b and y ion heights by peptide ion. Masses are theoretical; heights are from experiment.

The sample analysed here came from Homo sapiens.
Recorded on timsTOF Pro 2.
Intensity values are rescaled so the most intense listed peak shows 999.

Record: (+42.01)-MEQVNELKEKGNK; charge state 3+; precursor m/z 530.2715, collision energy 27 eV
261.156 87 y2
303.101 105 b2
318.177 75 y3
352.208 90 y6^2+
408.751 103 y7^2+
431.159 94 b3
446.272 189 y4
473.272 127 y8^2+
530.228 132 b4
530.293 330 y9^2+
575.315 141 y5
579.828 444 y10^2+
636.319 69 b10^2+
643.857 434 y11^2+
703.410 88 y6
708.378 999 y12^2+
721.851 80 b12^2+
773.313 49 b6
816.494 124 y7
945.536 43 y8
1059.579 78 y9
1158.648 60 y10

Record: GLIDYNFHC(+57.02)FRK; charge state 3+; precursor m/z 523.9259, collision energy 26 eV
450.282 623 y3
504.745 490 y7^2+
586.277 461 y8^2+
610.313 287 y4
643.790 999 y9^2+
700.332 696 y10^2+
747.372 485 y5
894.440 125 y6
1008.483 328 y7
1286.573 202 y9

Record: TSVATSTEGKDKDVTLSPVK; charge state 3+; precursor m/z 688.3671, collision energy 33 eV
288.155 215 b3
343.234 464 y3
359.193 351 b4
430.266 492 y4
460.240 468 b5
539.257 160 b11^2+
547.272 172 b6
615.359 531 y11^2+
643.869 558 y12^2+
644.398 230 y6
648.320 199 b7
660.818 472 b13^2+
708.391 328 y13^2+
710.352 359 b14^2+
758.914 35 y14^2+
802.430 484 y15^2+
852.954 398 y16^2+
858.493 94 y8
860.934 410 b17^2+
888.473 999 y17^2+
938.007 261 y18^2+
958.994 480 b19^2+
981.523 421 y19^2+
1077.506 82 b11
1101.615 195 y10
1320.628 222 b13
1415.774 289 y13